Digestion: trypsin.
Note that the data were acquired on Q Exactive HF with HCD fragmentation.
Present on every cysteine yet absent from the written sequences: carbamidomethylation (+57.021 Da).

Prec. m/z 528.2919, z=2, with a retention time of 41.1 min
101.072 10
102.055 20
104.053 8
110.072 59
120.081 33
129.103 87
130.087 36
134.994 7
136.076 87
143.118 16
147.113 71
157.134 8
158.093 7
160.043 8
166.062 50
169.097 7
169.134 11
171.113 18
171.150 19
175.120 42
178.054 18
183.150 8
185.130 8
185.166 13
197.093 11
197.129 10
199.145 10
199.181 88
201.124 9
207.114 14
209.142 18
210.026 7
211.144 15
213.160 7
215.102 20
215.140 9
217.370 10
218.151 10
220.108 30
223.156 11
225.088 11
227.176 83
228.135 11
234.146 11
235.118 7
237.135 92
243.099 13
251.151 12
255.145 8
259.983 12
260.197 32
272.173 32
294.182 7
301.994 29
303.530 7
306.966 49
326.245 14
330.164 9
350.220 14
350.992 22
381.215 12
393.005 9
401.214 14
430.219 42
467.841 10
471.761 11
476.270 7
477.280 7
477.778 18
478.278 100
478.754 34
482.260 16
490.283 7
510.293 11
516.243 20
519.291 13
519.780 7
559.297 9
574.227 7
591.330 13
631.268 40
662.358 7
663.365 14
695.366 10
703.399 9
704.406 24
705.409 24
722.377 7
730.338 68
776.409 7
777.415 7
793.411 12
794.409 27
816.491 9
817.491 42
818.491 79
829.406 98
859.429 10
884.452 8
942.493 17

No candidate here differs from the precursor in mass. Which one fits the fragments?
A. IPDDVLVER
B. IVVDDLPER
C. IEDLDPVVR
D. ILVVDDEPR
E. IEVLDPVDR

D. Totals of matched b and y ions: 3 for A, 4 for B, 2 for C, 10 for D and 2 for E.

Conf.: 99%
Fragment ions: [(102.055, "imm E"), (158.093, "y1-17"), (175.120, "y1"), (199.181, "a2"), (227.176, "b2"), (255.145, "y2-17"), (272.173, "y2"), (326.245, "b3"), (401.214, "y3"), (516.243, "y4"), (519.291, "precursor-18^2"), (519.780, "precursor-17^2"), (631.268, "y5"), (730.338, "y6"), (829.406, "y7"), (942.493, "y8")]